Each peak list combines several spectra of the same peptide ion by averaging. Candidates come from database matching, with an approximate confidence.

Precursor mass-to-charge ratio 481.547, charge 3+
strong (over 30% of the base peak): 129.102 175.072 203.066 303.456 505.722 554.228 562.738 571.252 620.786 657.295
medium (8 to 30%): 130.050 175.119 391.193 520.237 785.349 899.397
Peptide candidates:
#1 DSVNQNQHESER, 99%
Modified residues: none
Molecular formula: C55H87N21O25
Monoisotopic mass: 1441.6182 Da
Explained intensity: 75%
Assignments: 175.12: y1; 391.19: y3; 520.24: y4; 657.30: y5; 785.35: y6; 899.40: y7; 571.25: y9²⁺; 620.79: y10²⁺; 203.07: b2; 505.72: y8-NH3²⁺; 562.74: y9-NH3²⁺; 175.07: a2

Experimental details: Material from Escherichia coli was analysed. The method of fragmentation was HCD.